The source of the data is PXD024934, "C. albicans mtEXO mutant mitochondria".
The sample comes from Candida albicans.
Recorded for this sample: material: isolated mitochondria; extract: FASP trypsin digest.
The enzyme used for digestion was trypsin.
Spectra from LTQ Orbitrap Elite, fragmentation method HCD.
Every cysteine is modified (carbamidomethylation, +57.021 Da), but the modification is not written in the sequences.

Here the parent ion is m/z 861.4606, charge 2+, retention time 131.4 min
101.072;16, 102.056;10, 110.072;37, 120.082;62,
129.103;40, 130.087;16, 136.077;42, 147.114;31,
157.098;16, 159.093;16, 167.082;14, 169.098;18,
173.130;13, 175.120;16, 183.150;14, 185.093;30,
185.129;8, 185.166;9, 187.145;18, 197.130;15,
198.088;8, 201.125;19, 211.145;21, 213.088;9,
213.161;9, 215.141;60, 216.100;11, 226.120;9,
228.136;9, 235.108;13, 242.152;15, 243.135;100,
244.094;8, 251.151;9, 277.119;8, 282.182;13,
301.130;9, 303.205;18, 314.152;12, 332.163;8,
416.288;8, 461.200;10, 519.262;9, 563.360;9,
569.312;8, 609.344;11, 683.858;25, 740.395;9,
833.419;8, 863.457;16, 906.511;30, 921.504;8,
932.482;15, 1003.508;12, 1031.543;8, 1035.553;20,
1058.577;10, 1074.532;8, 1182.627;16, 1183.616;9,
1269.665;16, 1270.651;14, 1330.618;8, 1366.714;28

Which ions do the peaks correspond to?
101.07 [imm(Q)]; 102.06 [imm(E)]; 120.08 [imm(F)]; 129.10 [y1-H2O]; 130.09 [y1-NH3]; 147.11 [y1]; 198.09 [int. GGT-H2O]; 215.14 [a2]; 216.10 [int. GGT]; 243.14 [b2]; 244.09 [int. EGG]; 303.21 [y3]; 314.15 [int. PSF-H2O]; 332.16 [int. PSF]; 416.29 [y4]; 563.36 [y5]; 683.86 [y13++]; 740.40 [y14++]; 906.51 [y9]; 1035.55 [y10]; 1182.63 [y11]; 1269.67 [y12]; 1366.71 [y13]

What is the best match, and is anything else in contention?
LELPSFEGGTQFIGVK (confident)

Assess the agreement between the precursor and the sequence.
The mass error is +1.8 ppm, as the calculated m/z is 861.4591.